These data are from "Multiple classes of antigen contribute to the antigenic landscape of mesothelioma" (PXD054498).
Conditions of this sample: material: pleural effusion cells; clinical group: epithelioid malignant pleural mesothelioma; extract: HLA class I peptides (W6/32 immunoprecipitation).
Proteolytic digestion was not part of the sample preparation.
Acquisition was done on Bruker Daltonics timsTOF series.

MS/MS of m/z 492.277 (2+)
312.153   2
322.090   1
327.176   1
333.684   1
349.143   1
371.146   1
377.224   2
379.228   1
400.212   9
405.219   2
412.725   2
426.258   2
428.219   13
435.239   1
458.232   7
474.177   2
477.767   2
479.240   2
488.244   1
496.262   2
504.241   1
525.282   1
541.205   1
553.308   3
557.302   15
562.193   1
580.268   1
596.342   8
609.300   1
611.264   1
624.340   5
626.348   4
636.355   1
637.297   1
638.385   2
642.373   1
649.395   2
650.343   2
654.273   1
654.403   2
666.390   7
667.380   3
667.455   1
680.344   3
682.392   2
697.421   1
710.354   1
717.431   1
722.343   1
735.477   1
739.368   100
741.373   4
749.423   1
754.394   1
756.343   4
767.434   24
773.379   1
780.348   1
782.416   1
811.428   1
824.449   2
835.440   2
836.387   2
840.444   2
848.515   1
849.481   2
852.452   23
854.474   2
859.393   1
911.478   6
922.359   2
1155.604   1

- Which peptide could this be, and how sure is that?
  REAAPVDLL
Conf.: 0.99
Alternative assignments: none in contention

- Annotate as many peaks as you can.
  428.219 b4 | 525.282 b5 | 624.340 b6 | 739.368 b7 | 852.452 b8 | 722.343 b7-NH3 | 835.440 b8-NH3 | 596.342 a6 | 824.449 a8 | 312.153 int PVD

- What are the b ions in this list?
  b4, b5, b6, b7 and b8.